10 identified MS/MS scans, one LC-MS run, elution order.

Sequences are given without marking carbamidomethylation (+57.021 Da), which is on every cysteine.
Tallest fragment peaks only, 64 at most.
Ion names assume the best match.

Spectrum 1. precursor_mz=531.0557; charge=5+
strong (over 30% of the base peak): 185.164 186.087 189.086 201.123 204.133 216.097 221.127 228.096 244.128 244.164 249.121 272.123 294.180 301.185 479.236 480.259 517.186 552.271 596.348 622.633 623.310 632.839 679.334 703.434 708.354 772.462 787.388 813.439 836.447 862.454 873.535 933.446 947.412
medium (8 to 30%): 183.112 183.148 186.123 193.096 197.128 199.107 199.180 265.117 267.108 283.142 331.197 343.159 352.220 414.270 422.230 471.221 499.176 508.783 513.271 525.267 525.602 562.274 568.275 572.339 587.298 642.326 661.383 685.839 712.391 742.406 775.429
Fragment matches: 204.133 is y3(2+), 294.180 is y2, 499.176 is b5-H2O, 517.186 is b5, 525.267 is y13(3+), 525.602 is y13(3+) 13C, 568.275 is y14(3+), 622.633 is y15(3+), 679.334 is y17(3+), 708.354 is y6, 787.388 is y13(2+), 836.447 is y7, 933.446 is y15(2+)
Possible identities:
1. GDTNEVGIYEHEDEVKKGDELFK: very likely
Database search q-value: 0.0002

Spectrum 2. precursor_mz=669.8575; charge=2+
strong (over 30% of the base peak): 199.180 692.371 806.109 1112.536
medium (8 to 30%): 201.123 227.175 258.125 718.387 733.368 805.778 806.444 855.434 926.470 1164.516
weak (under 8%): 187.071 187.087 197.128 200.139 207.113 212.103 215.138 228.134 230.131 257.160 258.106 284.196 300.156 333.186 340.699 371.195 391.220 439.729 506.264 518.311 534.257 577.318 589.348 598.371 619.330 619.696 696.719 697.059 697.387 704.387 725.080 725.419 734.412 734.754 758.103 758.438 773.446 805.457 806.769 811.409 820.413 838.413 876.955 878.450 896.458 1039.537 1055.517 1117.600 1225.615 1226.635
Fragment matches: 187.071 is int GE, 199.180 is a2, 227.175 is b2, 258.106 is int GEA, 284.196 is b3, 300.156 is int IGE, 333.186 is y3, 371.195 is int IGEA, 692.371 is y6, 838.413 is y7-NH3, 855.434 is y7, 926.470 is y8, 1055.517 is y9, 1112.536 is y10, 1225.615 is y11
Possible identities:
1. IIGEAYPYVASR: near certain
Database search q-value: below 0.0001

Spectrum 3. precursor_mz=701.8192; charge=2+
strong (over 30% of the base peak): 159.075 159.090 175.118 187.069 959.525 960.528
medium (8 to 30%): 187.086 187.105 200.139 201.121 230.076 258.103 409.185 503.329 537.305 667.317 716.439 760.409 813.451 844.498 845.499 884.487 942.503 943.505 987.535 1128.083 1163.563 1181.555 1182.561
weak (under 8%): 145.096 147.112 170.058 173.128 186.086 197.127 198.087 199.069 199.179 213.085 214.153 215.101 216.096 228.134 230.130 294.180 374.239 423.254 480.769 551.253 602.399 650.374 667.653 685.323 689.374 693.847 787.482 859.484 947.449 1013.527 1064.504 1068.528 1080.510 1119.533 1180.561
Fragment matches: 147.112 is y1, 230.076 is b2, 374.239 is y3, 537.305 is y4, 813.451 is y6, 884.487 is y7, 1013.527 is y8
Possible identities:
1. NDCEAYLYNLK: very likely
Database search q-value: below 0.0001

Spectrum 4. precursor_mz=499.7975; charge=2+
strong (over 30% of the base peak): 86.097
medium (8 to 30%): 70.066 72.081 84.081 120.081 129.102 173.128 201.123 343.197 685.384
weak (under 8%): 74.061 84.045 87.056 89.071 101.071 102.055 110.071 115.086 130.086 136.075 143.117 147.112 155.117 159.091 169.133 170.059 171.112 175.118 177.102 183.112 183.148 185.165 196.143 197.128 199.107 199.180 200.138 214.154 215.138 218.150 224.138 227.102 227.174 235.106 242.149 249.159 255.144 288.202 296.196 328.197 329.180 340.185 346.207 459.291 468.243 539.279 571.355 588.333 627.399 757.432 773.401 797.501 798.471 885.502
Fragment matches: 70.066 is immonium P, 84.045 is immonium E-H2O, 84.081 is immonium K-NH3, 86.097 is immonium L/I, 101.071 is immonium Q, 102.055 is immonium E, 129.102 is y1-H2O, 130.086 is y1-NH3, 147.112 is y1, 173.128 is a2, 183.112 is b2-H2O, 199.107 is int PE-CO, 200.138 is y2-H2O, 201.123 is b2, 214.154 is int LQ-CO, 218.150 is y2, 227.102 is int PE, 242.149 is int LQ, 296.196 is b3-H2O, 328.197 is y3-H2O, 329.180 is y3-NH3, 340.185 is int LPE, 343.197 is y6(2+), 346.207 is y3, 459.291 is y4, 468.243 is int PELQ, 539.279 is int PELQA, 588.333 is y5, 685.384 is y6, 798.471 is y7, 885.502 is y8
Possible identities:
1. LSLPELQAK: near certain
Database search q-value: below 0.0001

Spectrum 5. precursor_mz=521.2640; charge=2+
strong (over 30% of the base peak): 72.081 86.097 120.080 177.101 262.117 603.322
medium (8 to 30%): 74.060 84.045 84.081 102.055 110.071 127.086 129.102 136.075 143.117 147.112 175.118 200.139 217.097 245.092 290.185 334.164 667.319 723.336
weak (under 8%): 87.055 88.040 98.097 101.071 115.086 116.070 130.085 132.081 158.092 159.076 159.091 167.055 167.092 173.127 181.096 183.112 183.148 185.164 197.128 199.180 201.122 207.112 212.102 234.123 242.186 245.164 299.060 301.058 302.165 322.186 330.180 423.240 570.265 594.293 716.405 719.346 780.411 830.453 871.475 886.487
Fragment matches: 74.060 is immonium T, 86.097 is immonium L/I, 87.055 is immonium N, 120.080 is immonium F, 158.092 is y1-NH3, 175.118 is y1, 234.123 is a2, 245.092 is b2-NH3, 262.117 is b2, 302.165 is y5-CH4SO(2+), 322.186 is y2, 334.164 is y5(2+), 570.265 is y4, 603.322 is y5-CH4SO, 667.319 is y5, 716.405 is y6-CH4SO, 780.411 is y6, 830.453 is y7-CH4SO
Possible identities:
1. FNLPM[Oxidation]TFR: near certain
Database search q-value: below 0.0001

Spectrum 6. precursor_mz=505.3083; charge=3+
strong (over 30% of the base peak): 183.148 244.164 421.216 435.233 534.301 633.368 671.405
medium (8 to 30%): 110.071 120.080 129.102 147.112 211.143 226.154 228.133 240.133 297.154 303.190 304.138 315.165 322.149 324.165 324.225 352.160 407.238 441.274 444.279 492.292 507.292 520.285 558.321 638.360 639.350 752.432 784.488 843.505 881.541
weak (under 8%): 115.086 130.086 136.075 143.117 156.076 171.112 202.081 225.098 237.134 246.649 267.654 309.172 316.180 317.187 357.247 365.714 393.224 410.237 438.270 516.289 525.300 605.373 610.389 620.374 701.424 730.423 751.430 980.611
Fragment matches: 110.071 is immonium H, 129.102 is y1-H2O, 130.086 is y1-NH3, 147.112 is y1, 183.148 is a2, 202.081 is int NS, 211.143 is b2, 225.098 is int SH, 226.154 is y2-H2O, 228.133 is int LN, 237.134 is int HV, 244.164 is y2, 267.654 is b5(2+), 297.154 is int LNS-H2O, 304.138 is int PSH-H2O, 315.165 is int LNS, 317.187 is b6(2+), 322.149 is int PSH, 324.165 is int SHV, 324.225 is int PLL, 357.247 is y3, 365.714 is b7(2+), 407.238 is a4, 421.216 is int PSHV, 435.233 is b4, 438.270 is int PLLN, 441.274 is y8(2+), 444.279 is y4, 516.289 is b5-H2O, 520.285 is int PSHVV, 525.300 is int PLLNS, 534.301 is b5, 558.321 is y5, 605.373 is a6, 633.368 is b6, 671.405 is y6, 730.423 is b7, 784.488 is y7, 843.505 is b8, 881.541 is y8, 980.611 is y9
Possible identities:
1. LPSHVVPLLNSLPK: near certain
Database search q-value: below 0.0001

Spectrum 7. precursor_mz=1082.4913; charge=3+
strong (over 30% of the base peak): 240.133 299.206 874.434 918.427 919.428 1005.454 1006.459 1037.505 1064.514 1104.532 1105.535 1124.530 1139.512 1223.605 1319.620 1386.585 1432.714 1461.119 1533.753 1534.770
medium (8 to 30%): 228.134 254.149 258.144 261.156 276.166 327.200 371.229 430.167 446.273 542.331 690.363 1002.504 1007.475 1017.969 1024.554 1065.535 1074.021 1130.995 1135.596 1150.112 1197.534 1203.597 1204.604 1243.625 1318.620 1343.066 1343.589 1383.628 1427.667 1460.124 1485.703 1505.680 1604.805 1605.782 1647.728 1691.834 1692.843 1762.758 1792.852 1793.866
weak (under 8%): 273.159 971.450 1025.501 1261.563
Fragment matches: 273.159 is y4(2+), 299.206 is a4, 327.200 is b4, 874.434 is y7, 1037.505 is y8, 1124.530 is y9, 1130.995 is y18-NH3(2+), 1139.512 is y18(2+), 1223.605 is y10, 1261.563 is y20(2+), 1343.066 is y21(2+), 1383.628 is y11, 1386.585 is y22(2+), 1460.124 is y23(2+), 1647.728 is y13, 1762.758 is y14
Possible identities:
1. GVGLFSYEDPFRDDYTCVSYSQNQIER: near certain
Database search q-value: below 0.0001
Likely also present: GTVITSATLDVVSPETWETR (2+, m/z 1081.55): 258.144 is b3, 276.166 is y2, 371.229 is b4, 918.427 is y7, 1005.454 is y8, 1104.532 is y9, 1203.597 is y10, 1318.620 is y11

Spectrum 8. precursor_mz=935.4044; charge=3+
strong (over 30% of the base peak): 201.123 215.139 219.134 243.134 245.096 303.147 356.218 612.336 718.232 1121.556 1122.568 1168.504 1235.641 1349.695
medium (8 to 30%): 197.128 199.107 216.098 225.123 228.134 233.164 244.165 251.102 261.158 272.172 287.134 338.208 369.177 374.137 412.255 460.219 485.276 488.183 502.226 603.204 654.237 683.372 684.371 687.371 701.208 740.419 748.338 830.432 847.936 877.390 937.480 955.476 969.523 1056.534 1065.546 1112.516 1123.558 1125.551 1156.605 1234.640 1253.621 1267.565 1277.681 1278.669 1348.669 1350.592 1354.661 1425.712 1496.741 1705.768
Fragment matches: 201.123 is y2-H2O, 215.139 is a2, 219.134 is y2, 225.123 is b2-H2O, 243.134 is b2, 338.208 is b3-H2O, 356.218 is b3, 374.137 is int PM[Oxidation]E, 485.276 is b4-H2O, 488.183 is int PM[Oxidation]EN, 603.204 is int PM[Oxidation]END, 718.232 is int PM[Oxidation]ENDD, 937.480 is b8-H2O, 1056.534 is b9, 1125.551 is b10-H2O, 1253.621 is b11-H2O, 1354.661 is b12-H2O, 1705.768 is b15
Possible identities:
1. ELLFLDSHTSQTAM[Oxidation]DPM[Oxidation]ENDDYSI: very likely
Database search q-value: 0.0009
Likely also present: GSSKIDVFSIDTGDIVGSFETCNTPR (3+, m/z 934.78): 272.172 is y2, 687.371 is b7, 748.338 is y6, 1168.504 is y10, 1267.565 is y11

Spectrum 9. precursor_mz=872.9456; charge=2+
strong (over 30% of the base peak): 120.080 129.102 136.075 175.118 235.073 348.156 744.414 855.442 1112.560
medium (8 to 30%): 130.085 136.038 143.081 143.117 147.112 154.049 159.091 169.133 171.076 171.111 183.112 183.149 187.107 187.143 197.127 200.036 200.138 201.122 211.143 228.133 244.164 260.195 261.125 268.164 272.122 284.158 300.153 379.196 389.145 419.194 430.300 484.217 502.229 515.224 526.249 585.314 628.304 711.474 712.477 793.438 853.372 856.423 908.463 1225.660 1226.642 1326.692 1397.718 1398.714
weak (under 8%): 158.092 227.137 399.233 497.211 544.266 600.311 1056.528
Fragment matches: 120.080 is immonium F, 129.102 is y1-H2O, 130.085 is y1-NH3, 147.112 is y1, 171.076 is b2-CH4SO, 235.073 is b2, 260.195 is y2, 284.158 is b3-CH4SO, 300.153 is int EGL, 348.156 is b3, 419.194 is b4, 430.300 is y4, 502.229 is b5-H2O, 793.438 is y7, 908.463 is y8, 1112.560 is y10, 1326.692 is y12, 1397.718 is y13, 1398.714 is y13 13C
Possible identities:
1. SM[Oxidation]LATIGFDSFEGLIK: near certain
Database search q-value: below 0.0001

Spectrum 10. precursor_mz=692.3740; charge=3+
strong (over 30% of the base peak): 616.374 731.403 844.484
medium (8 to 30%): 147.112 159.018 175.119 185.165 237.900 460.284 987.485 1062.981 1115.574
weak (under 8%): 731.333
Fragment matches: 175.119 is y1, 185.165 is a2, 460.284 is y4, 616.374 is y6, 731.403 is y7, 844.484 is y8, 987.485 is b10
Possible identities:
1. IVTSLGDTAEMIIDGVLATR: very likely
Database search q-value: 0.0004

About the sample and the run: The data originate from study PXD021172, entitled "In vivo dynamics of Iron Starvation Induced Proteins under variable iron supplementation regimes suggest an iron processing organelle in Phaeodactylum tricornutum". This one is from Phaeodactylum tricornutum. The sample: material: cells. The peptides come from proteins digested with trypsin. These spectra were measured on Q Exactive Plus.